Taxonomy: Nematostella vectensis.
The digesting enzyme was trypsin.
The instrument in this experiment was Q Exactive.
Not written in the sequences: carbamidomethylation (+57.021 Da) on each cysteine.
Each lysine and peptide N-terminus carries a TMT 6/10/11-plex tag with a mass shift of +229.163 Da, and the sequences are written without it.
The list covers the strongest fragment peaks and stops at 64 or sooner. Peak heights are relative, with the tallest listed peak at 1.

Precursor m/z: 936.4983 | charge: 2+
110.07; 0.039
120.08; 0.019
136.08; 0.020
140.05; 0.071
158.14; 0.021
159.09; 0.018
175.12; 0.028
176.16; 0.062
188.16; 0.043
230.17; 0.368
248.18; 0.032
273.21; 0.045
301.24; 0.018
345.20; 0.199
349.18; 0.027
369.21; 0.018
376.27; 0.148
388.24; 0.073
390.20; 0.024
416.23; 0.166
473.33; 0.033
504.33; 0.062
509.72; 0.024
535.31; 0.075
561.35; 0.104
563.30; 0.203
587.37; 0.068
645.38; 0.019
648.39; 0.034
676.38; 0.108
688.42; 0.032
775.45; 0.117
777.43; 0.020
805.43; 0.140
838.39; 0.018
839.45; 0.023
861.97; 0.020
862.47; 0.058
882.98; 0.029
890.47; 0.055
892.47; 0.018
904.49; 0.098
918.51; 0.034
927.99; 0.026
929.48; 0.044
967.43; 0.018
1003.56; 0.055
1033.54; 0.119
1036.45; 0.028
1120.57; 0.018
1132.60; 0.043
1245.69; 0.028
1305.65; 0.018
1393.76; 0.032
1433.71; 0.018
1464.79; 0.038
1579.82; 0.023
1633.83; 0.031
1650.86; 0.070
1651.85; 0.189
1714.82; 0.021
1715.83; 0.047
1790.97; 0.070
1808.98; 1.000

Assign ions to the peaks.
120.08 = imm. F; 230.17 = tag ion; 345.20 = b1; 376.27 = y1; 388.24 = a2; 390.20 = int(FLE); 416.23 = b2; 504.33 = y2; 535.31 = a3; 563.30 = b3; 587.37 = y3-CH4SO; 648.39 = a4; 676.38 = b4; 688.42 = y4-CH4SO; 775.45 = y5-CH4SO; 777.43 = a5; 805.43 = b5; 839.45 = y5; 890.47 = y6-CH4SO; 904.49 = precursor-CH4SO²⁺; 918.51 = b6; 1003.56 = y7-CH4SO; 1033.54 = b7; 1120.57 = b8; 1132.60 = y8-CH4SO; 1245.69 = y9-CH4SO

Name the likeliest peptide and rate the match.
DAFLELDSTM(+15.99)QK (confidence 99%)

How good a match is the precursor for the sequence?
By calculation the m/z is 936.4949, which means an error of +3.6 ppm.

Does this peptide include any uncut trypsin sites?
No missed cleavages.